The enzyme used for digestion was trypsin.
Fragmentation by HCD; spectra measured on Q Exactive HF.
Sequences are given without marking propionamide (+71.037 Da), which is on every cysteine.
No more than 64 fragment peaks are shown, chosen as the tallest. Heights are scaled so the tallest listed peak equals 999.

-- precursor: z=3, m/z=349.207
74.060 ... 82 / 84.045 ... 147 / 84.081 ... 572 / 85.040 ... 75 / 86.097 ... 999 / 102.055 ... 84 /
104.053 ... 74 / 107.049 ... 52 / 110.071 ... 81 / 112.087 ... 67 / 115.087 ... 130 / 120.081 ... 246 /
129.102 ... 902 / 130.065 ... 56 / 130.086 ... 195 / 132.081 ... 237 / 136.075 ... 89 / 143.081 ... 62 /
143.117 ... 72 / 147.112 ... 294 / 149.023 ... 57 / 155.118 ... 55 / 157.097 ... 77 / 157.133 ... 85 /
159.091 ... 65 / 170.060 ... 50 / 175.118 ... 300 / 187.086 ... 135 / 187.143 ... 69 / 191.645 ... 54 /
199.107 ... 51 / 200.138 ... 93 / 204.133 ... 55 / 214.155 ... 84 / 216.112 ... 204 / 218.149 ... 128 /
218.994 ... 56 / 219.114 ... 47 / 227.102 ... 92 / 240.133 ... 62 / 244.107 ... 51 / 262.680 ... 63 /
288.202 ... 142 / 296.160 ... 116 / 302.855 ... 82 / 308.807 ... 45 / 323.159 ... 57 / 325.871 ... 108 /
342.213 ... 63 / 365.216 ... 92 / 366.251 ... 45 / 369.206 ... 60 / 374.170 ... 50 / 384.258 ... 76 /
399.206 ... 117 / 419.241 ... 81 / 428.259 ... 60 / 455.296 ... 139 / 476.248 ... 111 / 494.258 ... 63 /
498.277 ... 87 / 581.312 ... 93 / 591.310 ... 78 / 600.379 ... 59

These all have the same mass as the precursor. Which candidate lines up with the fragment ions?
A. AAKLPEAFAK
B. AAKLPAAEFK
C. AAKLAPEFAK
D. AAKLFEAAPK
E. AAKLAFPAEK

It is C, AAKLAPEFAK.

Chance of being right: 99%
Fragment matches:
y1++: 74.060
immonium E-H2O: 84.045
immonium K-NH3: 84.081
immonium L/I: 86.097
immonium E: 102.055
a2: 115.087
immonium F: 120.081
y1-H2O: 129.102
y1-NH3: 130.086
b2: 143.081
y1: 147.112
y2-H2O: 200.138
y2: 218.149
y5++: 296.160
y3: 365.216
b4-H2O: 366.251
int PEF: 374.170
b4: 384.258
b5: 455.296
y4-H2O: 476.248
y4: 494.258
y5: 591.310